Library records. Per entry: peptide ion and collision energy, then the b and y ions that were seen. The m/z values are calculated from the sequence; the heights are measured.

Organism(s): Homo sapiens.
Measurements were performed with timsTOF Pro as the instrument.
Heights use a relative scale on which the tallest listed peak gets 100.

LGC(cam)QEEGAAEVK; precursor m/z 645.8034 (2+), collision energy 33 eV
246.181 69 y2
331.143 36 b3
446.261 63 y4
459.202 100 b4
574.320 72 y6
703.362 15 y7
717.287 78 b6
832.405 27 y8
916.383 73 b9
960.463 30 y9
1120.494 59 y10
1177.515 56 y11

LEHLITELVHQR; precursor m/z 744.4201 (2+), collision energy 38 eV
243.134 22 b2
303.178 20 y2
380.193 82 b3
440.236 42 y3
493.277 100 b4
539.305 39 y4
606.361 58 b5
652.389 19 y5
707.409 18 b6
781.432 11 y6
836.451 12 b7
882.479 68 y7
949.535 12 b8
995.563 71 y8
1048.604 17 b9
1108.647 28 y9
1185.663 9 b10
1245.706 15 y10
1374.749 3 y11

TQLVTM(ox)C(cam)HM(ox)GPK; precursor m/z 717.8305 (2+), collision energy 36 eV
230.114 93 b2
244.166 72 y2
301.187 47 y3
343.198 62 b3
442.266 47 b4
448.222 38 y4
585.281 27 y5
745.312 36 y6
892.347 46 y7
993.395 100 y8
1092.464 31 y9
1205.548 54 y10

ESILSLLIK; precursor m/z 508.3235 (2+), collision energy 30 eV
260.197 56 y2
330.166 42 b3
373.281 41 y3
486.365 37 y4
573.397 100 y5
643.366 5 b6
686.481 35 y6
799.565 11 y7
886.597 17 y8

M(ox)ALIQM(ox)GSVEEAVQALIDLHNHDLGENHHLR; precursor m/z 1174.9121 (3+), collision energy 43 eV
219.080 70 b2
332.164 81 b3
425.262 45 y3
445.248 78 b4
562.321 100 y4
573.307 12 b5
671.324 53 y11(2+)
720.342 50 b6
739.853 42 y12(2+)
777.363 76 b7
796.395 88 y13(2+)
853.909 89 y14(2+)
862.428 49 y7
864.395 48 b8
1066.541 84 y18(2+)
1091.548 64 b20(2+)
1092.506 56 b10
1148.569 72 b21(2+)
1151.594 56 y20(2+)
1217.099 12 b22(2+)
1227.598 11 y10
1274.612 14 b23(2+)
1280.636 73 y22(2+)
1330.170 59 y23(2+)
1402.197 55 y25(2+)
1475.715 45 y26(2+)
1539.744 85 y27(2+)
1590.750 14 b15
1596.286 48 y28(2+)

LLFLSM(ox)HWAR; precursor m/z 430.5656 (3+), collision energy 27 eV
432.235 40 y3
532.261 37 y8(2+)
569.294 61 y4
716.330 56 y5
803.362 100 y6
916.446 42 y7
1063.514 84 y8